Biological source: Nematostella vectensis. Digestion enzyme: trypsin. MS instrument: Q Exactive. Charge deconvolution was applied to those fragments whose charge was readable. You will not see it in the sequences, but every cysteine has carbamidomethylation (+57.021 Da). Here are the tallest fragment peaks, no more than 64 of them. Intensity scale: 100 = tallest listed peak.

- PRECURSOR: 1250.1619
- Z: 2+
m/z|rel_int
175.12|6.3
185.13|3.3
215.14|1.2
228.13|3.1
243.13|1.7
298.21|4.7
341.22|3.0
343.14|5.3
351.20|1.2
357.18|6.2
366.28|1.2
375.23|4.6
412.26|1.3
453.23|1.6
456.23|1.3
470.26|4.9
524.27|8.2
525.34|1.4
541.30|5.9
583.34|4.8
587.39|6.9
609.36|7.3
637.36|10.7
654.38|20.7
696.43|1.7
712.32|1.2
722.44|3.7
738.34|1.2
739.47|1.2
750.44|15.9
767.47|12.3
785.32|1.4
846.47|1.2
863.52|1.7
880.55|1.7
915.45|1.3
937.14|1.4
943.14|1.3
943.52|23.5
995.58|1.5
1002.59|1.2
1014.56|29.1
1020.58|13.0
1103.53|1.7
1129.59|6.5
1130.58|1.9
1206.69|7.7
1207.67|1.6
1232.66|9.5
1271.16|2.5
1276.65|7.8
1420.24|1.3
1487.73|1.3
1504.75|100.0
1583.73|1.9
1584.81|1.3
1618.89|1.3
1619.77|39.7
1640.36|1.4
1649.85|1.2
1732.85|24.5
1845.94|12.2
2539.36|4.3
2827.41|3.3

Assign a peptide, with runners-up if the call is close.
AILENLLLDPMFDAPGSDIVTVR
Est. probability: 99%

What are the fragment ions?
175.12 y1, 185.13 b2, 215.14 int. LE-CO, 228.13 int. NL, 243.13 int. LE, 298.21 b3, 341.22 int. NLL, 357.18 int. LEN, 375.23 y3, 470.26 int. ILEN, 524.27 b5-NH3, 541.30 b5, 587.39 y5, 637.36 b6-NH3, 654.38 b6, 739.47 a7, 750.44 b7-NH3, 767.47 b7, 846.47 y8, 863.52 b8-NH3, 880.55 b8, 943.52 y9, 995.58 b9, 1014.56 y10, 1129.59 y11, 1276.65 y12, 1487.73 y14-NH3, 1504.75 y14, 1619.77 y15, 1732.85 y16, 1845.94 y17

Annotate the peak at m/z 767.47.
m/z 767.47, ion b7, the first 7 residues (AILENLL), charge 1+.